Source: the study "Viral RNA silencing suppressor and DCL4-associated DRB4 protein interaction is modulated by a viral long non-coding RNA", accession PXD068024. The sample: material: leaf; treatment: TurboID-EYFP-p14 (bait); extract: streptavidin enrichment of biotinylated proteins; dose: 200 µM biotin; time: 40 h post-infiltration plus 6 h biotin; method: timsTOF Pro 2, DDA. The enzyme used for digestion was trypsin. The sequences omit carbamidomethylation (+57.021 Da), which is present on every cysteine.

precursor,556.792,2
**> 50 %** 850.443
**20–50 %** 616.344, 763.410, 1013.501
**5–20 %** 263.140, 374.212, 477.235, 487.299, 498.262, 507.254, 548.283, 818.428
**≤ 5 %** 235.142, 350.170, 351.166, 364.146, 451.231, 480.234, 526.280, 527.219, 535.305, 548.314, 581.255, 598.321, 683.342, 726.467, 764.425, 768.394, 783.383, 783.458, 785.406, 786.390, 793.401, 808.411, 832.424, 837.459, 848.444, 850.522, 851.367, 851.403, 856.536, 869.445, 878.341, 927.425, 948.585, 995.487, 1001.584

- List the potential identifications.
  VYSFEIAAGR
Certainty: confident
Could also be: -

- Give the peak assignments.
  y4 at 374.212, y5 +I at 487.299, y6 +E at 616.344, y7 +F at 763.410, y8 +S at 850.443, y9 +Y at 1013.501, y9^2 at 507.254, b2 +VY at 263.140, b3 +S at 350.170, y6-H2O at 598.321, y8-H2O at 832.424, y9-H2O at 995.487, a2 at 235.142, prec-NH3^2 at 548.283, internal SFEI at 477.235